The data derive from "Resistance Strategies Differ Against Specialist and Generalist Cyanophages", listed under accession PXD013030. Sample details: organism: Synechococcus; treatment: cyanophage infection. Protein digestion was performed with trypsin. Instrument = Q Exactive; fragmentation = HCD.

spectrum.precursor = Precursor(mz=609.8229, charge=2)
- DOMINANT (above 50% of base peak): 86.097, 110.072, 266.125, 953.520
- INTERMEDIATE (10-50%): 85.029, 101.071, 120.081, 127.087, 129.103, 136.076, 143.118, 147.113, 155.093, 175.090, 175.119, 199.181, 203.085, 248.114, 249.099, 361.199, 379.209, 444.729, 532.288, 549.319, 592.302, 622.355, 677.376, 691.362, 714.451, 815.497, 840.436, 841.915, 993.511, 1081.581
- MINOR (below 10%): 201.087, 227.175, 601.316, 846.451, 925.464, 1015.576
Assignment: HQLYQFGLGR
How sure: high
Modifications: none
Elemental formula: C56H83N17O14
Calculated monoisotopic mass: 1217.6305 Da
Precursor error: +0.6 ppm
Matched intensity: 60%
Backbone bonds with an ion: 6 of 9
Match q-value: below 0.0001
Interpreted peaks: imm(L/I) = 86.10, imm(Q) = 101.07, imm(H) = 110.07, imm(F) = 120.08, imm(Y) = 136.08, y1 = 175.12, b2-H2O = 248.11, b2-NH3 = 249.10, b2 = 266.13, b3-H2O = 361.20, b3 = 379.21, y5-NH3 = 532.29, y5 = 549.32, y6 = 677.38, y7 = 840.44, y8 = 953.52, y9 = 1081.58